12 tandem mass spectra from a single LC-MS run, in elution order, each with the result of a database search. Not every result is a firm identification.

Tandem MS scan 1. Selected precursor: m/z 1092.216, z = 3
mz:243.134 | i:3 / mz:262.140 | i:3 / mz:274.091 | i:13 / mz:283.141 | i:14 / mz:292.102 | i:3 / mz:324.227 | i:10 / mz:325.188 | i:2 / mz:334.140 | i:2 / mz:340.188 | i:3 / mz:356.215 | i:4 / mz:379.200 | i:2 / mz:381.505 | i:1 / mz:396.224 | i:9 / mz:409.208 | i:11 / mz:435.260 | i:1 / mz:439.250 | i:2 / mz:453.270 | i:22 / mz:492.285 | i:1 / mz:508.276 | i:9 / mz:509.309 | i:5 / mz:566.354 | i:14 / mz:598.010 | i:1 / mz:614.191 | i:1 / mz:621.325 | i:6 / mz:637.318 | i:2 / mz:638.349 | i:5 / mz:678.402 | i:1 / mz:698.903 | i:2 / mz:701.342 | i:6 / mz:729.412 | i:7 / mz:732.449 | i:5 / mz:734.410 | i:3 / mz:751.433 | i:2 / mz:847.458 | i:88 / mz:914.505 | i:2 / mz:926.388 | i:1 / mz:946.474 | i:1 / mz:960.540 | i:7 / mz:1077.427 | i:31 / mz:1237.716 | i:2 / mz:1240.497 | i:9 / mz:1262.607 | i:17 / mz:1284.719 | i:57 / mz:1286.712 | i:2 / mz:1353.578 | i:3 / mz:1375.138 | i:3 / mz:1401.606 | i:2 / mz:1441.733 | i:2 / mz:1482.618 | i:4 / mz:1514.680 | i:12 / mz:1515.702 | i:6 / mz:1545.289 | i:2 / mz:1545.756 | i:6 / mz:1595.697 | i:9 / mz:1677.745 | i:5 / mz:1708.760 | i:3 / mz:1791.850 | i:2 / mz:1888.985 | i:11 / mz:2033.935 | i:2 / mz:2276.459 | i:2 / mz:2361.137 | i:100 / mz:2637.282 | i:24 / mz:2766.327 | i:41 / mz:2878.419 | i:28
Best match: NAPILELYPEMDGRFEDPNLLPLEVFDK - 75%
Neutral mass: 3273.626 Da
Ions assigned:
- y2, 262.140
- y3, 409.208
- y4, 508.276
- y5, 637.318
- y7, 847.458
- y8, 960.540
- y11, 1284.719
- y16, 1888.985
- y20, 2361.137
- y21++, 1262.607
- y22, 2637.282
- y23, 2766.327
- y26++, 1545.289
- b3, 283.141
- b4, 396.224
- b5, 509.309
- b6, 638.349
- b7, 751.433
- b8, 914.505
- b4-NH3, 379.200
- b5-NH3, 492.285
- b6-NH3, 621.325
- b7-NH3, 734.410
- internal-LE, 243.134
- internal-PIL, 324.227
- internal-PNL, 325.188
- internal-PLE, 340.188
- internal-ILE, 356.215
- internal-PILE, 453.270
- internal-PILEL, 566.354

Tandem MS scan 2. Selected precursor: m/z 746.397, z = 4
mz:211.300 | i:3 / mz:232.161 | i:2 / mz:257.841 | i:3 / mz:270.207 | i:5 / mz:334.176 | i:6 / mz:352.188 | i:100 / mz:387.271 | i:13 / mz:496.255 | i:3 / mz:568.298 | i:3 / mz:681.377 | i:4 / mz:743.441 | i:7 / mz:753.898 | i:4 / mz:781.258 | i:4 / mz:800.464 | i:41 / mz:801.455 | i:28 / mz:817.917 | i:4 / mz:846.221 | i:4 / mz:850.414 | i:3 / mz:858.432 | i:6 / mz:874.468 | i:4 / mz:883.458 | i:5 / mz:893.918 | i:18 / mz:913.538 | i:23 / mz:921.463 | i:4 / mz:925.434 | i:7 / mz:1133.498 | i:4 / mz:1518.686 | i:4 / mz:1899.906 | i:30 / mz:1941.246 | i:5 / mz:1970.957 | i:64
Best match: SPLDN(deam)KPFEEYLHSQIAVIGENILVR - 55%; else SPLDNKPFEEYLHSQ(deam)IAVIGENILVR - 15%
Neutral mass: 2981.559 Da
Ions assigned for the leading candidate:
- y3, 387.271
- y6, 743.441
- y7, 800.464
- y8, 913.538
- b15++, 893.918
- b16, 1899.906
- b17, 1970.957

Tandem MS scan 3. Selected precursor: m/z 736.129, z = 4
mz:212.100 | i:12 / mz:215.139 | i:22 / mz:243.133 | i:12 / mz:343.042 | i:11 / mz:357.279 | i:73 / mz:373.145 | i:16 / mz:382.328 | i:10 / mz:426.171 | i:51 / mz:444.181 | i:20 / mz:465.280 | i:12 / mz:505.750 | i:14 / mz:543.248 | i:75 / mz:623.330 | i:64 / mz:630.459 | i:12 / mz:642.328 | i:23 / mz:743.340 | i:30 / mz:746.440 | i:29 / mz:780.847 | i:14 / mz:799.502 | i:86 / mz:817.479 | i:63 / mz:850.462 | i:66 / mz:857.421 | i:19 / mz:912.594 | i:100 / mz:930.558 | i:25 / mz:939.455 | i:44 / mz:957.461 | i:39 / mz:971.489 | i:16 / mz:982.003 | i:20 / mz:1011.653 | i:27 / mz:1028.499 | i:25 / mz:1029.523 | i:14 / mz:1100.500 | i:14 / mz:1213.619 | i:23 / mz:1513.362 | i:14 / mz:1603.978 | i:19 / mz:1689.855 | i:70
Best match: (cam)-HPFIAINMSAIPEHLLESELFGYQK - 25%; else H(cam)PFIAINMSAIPEHLLESELFGYQK - 10%
Neutral mass: 2940.487 Da
Ions assigned for the leading candidate:
- y5, 642.328
- y8, 971.489
- y10, 1213.619
- y14, 1689.855
- b5, 623.330
- b7, 850.462
- b18++, 1029.523

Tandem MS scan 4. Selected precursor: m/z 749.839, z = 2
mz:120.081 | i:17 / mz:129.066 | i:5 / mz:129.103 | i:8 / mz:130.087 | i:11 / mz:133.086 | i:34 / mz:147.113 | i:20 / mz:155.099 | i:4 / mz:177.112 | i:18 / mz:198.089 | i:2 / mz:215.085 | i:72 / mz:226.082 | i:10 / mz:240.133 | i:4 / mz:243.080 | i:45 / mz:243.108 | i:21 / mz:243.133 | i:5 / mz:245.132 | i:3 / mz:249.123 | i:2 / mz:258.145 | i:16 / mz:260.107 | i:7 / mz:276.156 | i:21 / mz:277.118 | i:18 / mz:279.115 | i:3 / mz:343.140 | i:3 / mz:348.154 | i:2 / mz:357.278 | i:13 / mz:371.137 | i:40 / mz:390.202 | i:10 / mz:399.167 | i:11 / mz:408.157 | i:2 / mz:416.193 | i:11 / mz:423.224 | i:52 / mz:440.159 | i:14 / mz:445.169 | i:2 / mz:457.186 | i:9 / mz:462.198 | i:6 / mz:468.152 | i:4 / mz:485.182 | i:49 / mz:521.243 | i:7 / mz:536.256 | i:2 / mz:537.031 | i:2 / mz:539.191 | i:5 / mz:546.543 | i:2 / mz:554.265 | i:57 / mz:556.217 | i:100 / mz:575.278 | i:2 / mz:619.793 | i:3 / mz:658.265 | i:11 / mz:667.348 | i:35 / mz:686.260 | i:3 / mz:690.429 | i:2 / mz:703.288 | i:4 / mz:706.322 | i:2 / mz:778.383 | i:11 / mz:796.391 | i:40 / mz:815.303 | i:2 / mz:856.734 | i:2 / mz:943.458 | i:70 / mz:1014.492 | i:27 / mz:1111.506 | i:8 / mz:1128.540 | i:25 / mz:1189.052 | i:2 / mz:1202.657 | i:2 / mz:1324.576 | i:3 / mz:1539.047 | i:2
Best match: C(pyrocam)VQNAFEIMFEK - 75%
Neutral mass: 1497.663 Da
Ions assigned:
- y1, 147.113
- y2, 276.156
- y3, 423.224
- y4, 554.265
- y5, 667.348
- y6, 796.391
- y7, 943.458
- y8, 1014.492
- y9, 1128.540
- b2, 243.080
- b3, 371.137
- b4, 485.182
- b5, 556.217
- b6, 703.288
- y1-H2O, 129.103
- y1-NH3, 130.087
- y2-H2O, 258.145
- y4-H2O, 536.256
- y6-H2O, 778.383
- y9-NH3, 1111.506
- y10-H2O++, 619.793
- b4-NH3, 468.152
- b5-NH3, 539.191
- b6-NH3, 686.260
- b7-NH3, 815.303
- a2, 215.085
- a3, 343.140
- a4, 457.186
- internal-QN, 243.108
- internal-EI, 243.133
- internal-IM, 245.132
- internal-FE-CO, 249.123
- internal-FE, 277.118
- internal-MF, 279.115
- internal-AFE, 348.154
- internal-FEI, 390.202
- internal-MFE, 408.157
- internal-NAFE, 462.198
- internal-FEIM, 521.243
- F immonium, 120.081

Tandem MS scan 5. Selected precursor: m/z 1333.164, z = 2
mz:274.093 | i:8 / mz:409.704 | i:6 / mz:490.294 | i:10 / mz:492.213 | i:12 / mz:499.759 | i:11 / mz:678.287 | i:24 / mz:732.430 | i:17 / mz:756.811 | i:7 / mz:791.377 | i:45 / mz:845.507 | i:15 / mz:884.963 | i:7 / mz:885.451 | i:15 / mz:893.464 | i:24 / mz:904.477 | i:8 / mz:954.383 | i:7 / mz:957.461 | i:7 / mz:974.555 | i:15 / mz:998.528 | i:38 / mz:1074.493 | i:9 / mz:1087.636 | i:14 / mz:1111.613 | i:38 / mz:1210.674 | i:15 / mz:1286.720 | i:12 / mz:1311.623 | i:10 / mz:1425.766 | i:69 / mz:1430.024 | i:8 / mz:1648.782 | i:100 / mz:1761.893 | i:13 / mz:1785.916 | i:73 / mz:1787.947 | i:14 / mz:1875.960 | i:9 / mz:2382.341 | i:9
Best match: (cam)-FGTEWIILPNSLYGTWEDEPIK - 30%
Neutral mass: 2664.313 Da
Ions assigned:
- y9, 1074.493
- y14, 1648.782
- y15, 1761.893
- b4, 492.213
- b5, 678.287
- b6, 791.377

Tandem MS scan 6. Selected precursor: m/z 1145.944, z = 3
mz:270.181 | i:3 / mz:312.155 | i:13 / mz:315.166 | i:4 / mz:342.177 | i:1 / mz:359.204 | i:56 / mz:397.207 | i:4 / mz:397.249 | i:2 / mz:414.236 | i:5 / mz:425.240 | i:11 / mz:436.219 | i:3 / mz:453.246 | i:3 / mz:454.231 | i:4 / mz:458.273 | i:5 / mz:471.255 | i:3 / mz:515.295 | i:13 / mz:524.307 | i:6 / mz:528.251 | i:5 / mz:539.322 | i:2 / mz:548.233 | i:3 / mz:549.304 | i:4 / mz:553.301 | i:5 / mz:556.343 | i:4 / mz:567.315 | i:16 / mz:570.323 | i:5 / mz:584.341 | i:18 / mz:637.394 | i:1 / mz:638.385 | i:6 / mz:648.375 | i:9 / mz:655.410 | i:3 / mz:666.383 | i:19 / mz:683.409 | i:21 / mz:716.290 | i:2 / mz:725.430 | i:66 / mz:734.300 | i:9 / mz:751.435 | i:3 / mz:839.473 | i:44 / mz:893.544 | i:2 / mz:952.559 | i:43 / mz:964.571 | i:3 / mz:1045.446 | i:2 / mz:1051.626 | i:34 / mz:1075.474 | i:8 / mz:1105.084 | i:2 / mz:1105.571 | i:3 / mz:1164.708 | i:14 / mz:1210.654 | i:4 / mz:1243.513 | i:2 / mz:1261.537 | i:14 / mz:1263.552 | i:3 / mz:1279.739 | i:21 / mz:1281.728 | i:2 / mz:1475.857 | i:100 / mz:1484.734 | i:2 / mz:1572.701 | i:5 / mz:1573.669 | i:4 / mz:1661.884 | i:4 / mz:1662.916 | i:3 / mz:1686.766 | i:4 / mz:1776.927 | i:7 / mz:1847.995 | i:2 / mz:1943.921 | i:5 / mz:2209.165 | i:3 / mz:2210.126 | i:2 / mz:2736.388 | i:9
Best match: GIVSNIVPVADMPYTTDGEPVDIVLNPLGVPSR with an M+1 precursor - 90%
Molecular formula: C153H248N38O49S; Bonds covered: 14 of 32; Neutral mass: 3434.810 Da (M+1 peak)
Ions assigned:
- y3, 359.204
- y4, 458.273
- y5, 515.295
- y7, 725.430
- y8, 839.473
- y9, 952.559
- y10, 1051.626
- y11, 1164.708
- y12, 1279.739
- y14, 1475.857
- b3, 270.181
- b5, 471.255
- b6, 584.341
- b7, 683.409
- y3-NH3, 342.177
- b5-H2O, 453.246
- b5-NH3, 454.231
- b6-NH3, 567.315
- b7-NH3, 666.383
- a6, 556.343
- a7, 655.410
- internal-PVD, 312.155
- internal-SNI, 315.166
- internal-IVSN, 414.236
- internal-PVDI, 425.240
- internal-PVDIV, 524.307
- internal-PVDIVL, 637.394

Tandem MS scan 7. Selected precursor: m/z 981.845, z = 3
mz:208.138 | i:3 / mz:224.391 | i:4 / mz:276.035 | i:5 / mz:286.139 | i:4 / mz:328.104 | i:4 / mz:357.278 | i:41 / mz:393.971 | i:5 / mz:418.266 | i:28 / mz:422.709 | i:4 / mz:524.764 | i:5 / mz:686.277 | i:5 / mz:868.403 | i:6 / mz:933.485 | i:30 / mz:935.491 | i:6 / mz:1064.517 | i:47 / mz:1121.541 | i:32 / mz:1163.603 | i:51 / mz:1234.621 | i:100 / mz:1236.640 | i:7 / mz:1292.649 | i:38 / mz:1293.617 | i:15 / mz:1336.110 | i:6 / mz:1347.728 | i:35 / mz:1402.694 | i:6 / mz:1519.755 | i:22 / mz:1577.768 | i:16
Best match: KLDTLSYNDALIGDIEVM(ox)DDTAISLAK with an M+3 precursor - 90%
Molecular formula: C127H210N30O47S; Bonds covered: 8 of 26; Neutral mass: 2942.513 Da (M+3 peak)
Ions assigned:
- y4, 418.266
- y9, 933.485
- y24++, 1292.649
- b8, 935.491
- b10, 1121.541
- b11, 1234.621
- b12, 1347.728
- b14, 1519.755
- internal-IGD, 286.139

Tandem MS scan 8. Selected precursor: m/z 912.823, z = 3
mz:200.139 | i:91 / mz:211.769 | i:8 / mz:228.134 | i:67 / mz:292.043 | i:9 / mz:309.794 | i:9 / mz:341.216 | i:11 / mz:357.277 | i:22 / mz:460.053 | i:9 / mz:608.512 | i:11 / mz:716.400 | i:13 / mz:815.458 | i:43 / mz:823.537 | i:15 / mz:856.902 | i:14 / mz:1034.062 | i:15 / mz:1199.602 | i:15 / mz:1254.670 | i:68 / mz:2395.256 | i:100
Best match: QVLNALNTLSKHPIWQSNQESVTK with an M+1 precursor - 30%
Neutral mass: 2735.447 Da (M+1 peak)
Ions assigned:
- y21, 2395.256
- y22++, 1254.670
- b2, 228.134
- b3, 341.216
- a2, 200.139

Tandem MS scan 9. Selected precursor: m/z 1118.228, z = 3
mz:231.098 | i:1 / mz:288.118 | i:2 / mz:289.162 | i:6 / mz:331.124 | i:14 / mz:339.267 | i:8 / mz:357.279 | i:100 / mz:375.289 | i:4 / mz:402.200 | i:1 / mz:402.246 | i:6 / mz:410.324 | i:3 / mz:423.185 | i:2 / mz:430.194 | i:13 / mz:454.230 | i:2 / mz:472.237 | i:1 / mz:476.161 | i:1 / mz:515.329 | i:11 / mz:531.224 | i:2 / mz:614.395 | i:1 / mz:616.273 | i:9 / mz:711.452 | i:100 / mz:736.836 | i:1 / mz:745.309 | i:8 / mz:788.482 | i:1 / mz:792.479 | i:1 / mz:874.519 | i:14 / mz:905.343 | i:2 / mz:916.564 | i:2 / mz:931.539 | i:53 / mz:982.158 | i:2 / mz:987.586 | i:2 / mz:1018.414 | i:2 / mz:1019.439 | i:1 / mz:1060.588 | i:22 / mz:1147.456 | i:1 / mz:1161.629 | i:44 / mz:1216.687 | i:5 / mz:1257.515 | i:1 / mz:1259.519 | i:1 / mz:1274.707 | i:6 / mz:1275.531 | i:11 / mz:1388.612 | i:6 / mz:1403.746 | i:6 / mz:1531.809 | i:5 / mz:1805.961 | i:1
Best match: RM(ox)IEQKSNEVWEC(cam)LQEITEGYPVLLNR with an M+2 precursor - 85%
Molecular formula: C145H232N40O47S2; Bonds covered: 12 of 26; Neutral mass: 3351.662 Da (M+2 peak)
Ions assigned:
- y2, 289.162
- y3, 402.246
- y4, 515.329
- y5, 614.395
- y6, 711.452
- y7, 874.519
- y8, 931.539
- y9, 1060.588
- y10, 1161.629
- y11, 1274.707
- y12, 1403.746
- y13, 1531.809
- internal-TE, 231.098
- internal-TEG, 288.118
- internal-SNE, 331.124
- internal-SNEV, 430.194
- internal-QEIT, 472.237
- internal-WEC(cam), 476.161
- internal-EC(cam)LQ, 531.224

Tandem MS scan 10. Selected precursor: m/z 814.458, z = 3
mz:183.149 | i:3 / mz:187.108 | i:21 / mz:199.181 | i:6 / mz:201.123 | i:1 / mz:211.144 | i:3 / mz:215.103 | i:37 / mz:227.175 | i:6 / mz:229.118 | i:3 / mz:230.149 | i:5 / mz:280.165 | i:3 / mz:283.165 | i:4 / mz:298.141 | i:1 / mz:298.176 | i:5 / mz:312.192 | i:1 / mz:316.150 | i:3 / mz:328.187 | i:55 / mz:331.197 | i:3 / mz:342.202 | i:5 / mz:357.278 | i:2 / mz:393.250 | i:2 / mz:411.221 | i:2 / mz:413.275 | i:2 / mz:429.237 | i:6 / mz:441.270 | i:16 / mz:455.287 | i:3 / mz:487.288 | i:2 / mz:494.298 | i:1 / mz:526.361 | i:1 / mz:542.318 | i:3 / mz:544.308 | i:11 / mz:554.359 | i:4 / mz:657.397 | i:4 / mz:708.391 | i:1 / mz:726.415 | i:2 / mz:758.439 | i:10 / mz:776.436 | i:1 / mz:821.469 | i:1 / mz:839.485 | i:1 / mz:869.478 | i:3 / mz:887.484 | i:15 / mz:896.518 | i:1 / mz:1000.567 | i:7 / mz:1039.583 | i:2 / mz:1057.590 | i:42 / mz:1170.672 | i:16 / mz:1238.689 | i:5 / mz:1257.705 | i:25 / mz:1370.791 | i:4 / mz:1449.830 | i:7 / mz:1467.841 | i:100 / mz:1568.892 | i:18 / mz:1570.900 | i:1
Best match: IDRLNQIASGLGGVGQAAGFPLKR with an M+3 precursor - 45%; else IDRLN(deam)QIASGLGGVGQAAGFPLKR with an M+2 precursor - 5%
Neutral mass: 2440.352 Da (M+3 peak)
Ions assigned for the leading candidate:
- y9++, 494.298
- y13, 1257.705
- y14, 1370.791
- b2, 229.118
- b12, 1238.689
- b15++, 726.415
- a2, 201.123

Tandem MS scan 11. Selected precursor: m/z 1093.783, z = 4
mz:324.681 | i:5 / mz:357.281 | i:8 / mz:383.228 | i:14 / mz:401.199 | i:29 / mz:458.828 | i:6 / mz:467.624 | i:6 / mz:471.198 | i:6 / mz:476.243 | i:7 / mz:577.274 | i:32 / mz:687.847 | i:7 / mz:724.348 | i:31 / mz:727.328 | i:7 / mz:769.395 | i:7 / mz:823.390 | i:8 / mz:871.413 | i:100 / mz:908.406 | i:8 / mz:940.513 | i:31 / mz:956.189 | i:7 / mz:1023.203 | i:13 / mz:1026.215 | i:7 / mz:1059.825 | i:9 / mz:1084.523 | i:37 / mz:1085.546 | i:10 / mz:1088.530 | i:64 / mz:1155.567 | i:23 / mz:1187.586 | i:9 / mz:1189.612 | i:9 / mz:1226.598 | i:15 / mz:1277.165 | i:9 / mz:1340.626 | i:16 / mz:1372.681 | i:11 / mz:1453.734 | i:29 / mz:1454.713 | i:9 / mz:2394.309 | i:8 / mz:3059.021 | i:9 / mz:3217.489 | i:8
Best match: ILSTIGSQTNYGTNTNFPNMQQQLTYLNAANVFFNAMNK with an M+3 precursor - 40%; else VLSTIGSQTNYGTNTNFPNM(ox)QQQLTYLNAANVFFNAMNK with an M+1 precursor - 10%
Neutral mass: 4371.103 Da (M+3 peak)
Ions assigned for the leading candidate:
- y5, 577.274
- y6, 724.348
- y7, 871.413
- y9, 1084.523
- y10, 1155.567
- y11, 1226.598
- y12, 1340.626
- y13, 1453.734
- parent-H2O++++, 1088.530

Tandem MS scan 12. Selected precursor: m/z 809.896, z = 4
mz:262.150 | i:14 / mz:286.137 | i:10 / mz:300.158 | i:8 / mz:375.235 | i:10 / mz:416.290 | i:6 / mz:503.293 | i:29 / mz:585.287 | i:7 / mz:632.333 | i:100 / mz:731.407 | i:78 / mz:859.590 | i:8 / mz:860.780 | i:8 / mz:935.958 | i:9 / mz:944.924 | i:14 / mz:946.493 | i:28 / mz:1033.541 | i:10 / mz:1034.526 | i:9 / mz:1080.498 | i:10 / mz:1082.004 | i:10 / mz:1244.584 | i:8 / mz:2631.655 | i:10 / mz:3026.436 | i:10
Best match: EAIGDLFSQ(deam)ITESAHTEEELSSKVEQLSR with an M+2 precursor - 40%; else EAIGDLFSQITESAHTEEELSSKVEQLSR with an M+3 precursor - 15%
Neutral mass: 3235.555 Da (M+2 peak)
Ions assigned for the leading candidate:
- y2, 262.150
- y3, 375.235
- y4, 503.293
- y5, 632.333
- y6, 731.407
- internal-IGD, 286.137

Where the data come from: Experimental condition: organism: Helicobacter pylori. Proteins were proteolysed with trypsin.